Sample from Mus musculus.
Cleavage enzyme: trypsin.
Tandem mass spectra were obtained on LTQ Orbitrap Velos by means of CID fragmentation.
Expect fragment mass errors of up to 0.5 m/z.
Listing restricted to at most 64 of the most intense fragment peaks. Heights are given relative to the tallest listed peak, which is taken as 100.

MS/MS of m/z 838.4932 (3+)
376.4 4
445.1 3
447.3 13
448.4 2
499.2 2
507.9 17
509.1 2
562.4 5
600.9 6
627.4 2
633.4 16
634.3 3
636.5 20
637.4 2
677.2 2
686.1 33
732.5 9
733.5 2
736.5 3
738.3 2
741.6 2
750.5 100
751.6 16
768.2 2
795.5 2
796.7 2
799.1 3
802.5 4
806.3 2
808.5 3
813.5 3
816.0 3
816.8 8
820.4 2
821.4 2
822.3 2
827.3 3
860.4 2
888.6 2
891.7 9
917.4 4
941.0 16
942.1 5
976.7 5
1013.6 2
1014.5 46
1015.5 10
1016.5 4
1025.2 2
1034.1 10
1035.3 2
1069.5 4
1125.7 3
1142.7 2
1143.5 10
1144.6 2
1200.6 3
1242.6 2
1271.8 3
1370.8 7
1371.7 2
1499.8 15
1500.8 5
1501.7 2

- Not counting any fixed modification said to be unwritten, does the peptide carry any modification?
  Affirmative: a TMT 6/10/11-plex tag on the N-terminus, a TMT 6/10/11-plex tag on K1 and a TMT 6/10/11-plex tag on K18.

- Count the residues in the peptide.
  Residue count: 18.

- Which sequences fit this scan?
  [+229.1629]-K[+229.1629]TLSPTNAVEPGQVADAK[+229.1629]
Certainty: firm, 99%
Other possibilities: none close

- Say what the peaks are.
  376.4: y1+, 445.1: b4++, 447.3: y2+, 448.4: y2+ 13C, 507.9: y8++, 562.4: y3+, 600.9: b7++, 633.4: y4+, 634.3: y4+ 13C, 636.5: b8++, 686.1: b9++, 732.5: y5+, 733.5: y5+ 13C, 750.5: b10++, 799.1: b11++, 813.5: y14++, 888.6: b4+, 891.7: b13++, 917.4: y7+, 941.0: b14++, 976.7: b15++, 1014.5: y8+, 1015.5: y8+ 13C, 1034.1: b16++, 1125.7: y9-H2O+, 1143.5: y9+, 1144.6: y9+ 13C, 1200.6: b7+, 1242.6: y10+, 1271.8: b8+, 1370.8: b9+, 1371.7: b9+ 13C, 1499.8: b10+, 1500.8: b10+ 13C

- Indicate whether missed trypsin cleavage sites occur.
  Yes, 1: after K1.